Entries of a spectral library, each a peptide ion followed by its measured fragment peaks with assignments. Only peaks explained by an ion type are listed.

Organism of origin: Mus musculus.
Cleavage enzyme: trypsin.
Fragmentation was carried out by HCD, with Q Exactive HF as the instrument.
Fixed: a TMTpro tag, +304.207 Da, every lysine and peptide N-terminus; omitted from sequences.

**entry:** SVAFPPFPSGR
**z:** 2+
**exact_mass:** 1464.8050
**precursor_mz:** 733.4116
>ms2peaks
112.087 / 49 <imm R-NH3>
120.081 / 217 <imm F>
158.093 / 139 <y1-NH3>
175.119 / 179 <y1>
232.141 / 46 <y2>
305.214 / 499 <tag ion>
342.182 / 296 <int. FPP>
392.246 / 262 <b1>
399.200 / 231 <y4-NH3>
416.226 / 297 <y4>
491.318 / 200 <b2>
526.268 / 47 <int. PPFPS>
562.354 / 528 <b3>
643.322 / 58 <y6-NH3>
660.348 / 175 <y6>
681.428 / 160 <a4>
709.423 / 618 <b4>
740.374 / 766 <y7-NH3>
757.401 / 999 <y7>
887.444 / 55 <y8-NH3>
904.471 / 186 <y8>
975.505 / 236 <y9>
1074.576 / 221 <y10>
Certainty: 99%